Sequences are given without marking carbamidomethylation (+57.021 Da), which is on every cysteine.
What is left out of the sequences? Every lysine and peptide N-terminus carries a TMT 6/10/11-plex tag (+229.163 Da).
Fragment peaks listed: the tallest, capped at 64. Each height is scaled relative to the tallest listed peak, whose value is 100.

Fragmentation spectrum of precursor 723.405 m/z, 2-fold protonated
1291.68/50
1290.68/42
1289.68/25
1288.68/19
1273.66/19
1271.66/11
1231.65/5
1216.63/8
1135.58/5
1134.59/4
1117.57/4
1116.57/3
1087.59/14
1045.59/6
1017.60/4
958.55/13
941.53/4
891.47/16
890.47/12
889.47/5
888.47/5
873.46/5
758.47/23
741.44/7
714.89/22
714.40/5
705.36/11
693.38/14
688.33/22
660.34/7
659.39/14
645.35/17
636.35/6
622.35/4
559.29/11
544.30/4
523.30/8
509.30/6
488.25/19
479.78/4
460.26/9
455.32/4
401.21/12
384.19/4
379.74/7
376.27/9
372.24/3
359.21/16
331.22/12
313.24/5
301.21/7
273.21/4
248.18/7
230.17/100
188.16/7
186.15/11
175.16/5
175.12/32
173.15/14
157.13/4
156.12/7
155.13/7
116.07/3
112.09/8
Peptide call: EEAEKPER (0.98)
Elemental formula: C56[13C]8H106N14[15N]2O21; Theoretical neutral mass: 1444.7928 Da; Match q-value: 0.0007; Neutral mass: 1444.795 Da; Residues the ladder does not order: P6-E7
Peak assignments:
112.09	immonium R-17
175.12	y1
230.17	cleaved tag
331.22	a1
359.21	b1
379.74	y4^2
384.19	y3-17
401.21	y3
460.26	a2
479.78	y6^2
488.25	b2
523.30	b5^2
544.30	y7^2
559.29	b3
636.35	b7^2
660.34	a4
688.33	b4
714.40	parent-18^2
714.89	parent-17^2
741.44	y4-17
758.47	y4
941.53	y6-17
958.55	y6
1017.60	a5
1045.59	b5
1087.59	y7

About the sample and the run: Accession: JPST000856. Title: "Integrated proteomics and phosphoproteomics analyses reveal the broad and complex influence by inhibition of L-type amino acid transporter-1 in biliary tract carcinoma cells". The analysed material came from Homo sapiens. Sample conditions: strain: HuCCT1; material: biliary tract cancer cells; extract: whole proteome. Proteolysis: trypsin. MS used: Q Exactive.